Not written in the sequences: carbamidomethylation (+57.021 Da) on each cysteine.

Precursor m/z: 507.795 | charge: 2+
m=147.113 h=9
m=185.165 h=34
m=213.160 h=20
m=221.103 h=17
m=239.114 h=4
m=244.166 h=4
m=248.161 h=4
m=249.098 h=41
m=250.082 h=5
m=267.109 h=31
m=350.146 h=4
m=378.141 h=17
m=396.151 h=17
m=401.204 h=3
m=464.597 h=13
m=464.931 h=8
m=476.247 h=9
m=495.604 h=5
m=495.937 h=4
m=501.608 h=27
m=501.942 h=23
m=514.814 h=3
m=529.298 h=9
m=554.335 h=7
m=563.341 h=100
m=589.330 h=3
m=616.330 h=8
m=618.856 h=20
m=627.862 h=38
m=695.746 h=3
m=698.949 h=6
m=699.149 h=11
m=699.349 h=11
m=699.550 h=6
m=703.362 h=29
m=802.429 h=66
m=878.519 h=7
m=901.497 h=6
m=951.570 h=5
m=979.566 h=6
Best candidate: LVVSSPTSPK
Assignment confidence: near certain, 99%
Mods: none; Theoretical neutral mass: 1013.5757 Da; Backbone bonds with an ion: 7 of 9; Observed mass: 1013.575 Da; Stretches of unproven order: P6-S8
Identified fragments:
m/z 147.113: y1
m/z 185.165: a2
m/z 213.160: b2
m/z 244.166: y2
m/z 529.298: y5
m/z 616.330: y6
m/z 703.362: y7
m/z 802.429: y8
m/z 901.497: y9

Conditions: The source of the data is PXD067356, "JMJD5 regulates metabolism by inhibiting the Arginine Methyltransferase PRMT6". Species in the dataset: Homo sapiens and Mus musculus. Sample conditions: genotype: JMJD5 catalytically dead mutant. Proteins were subjected to digestion with trypsin. Fragment spectra were generated by HCD and measured on Orbitrap Fusion Lumos.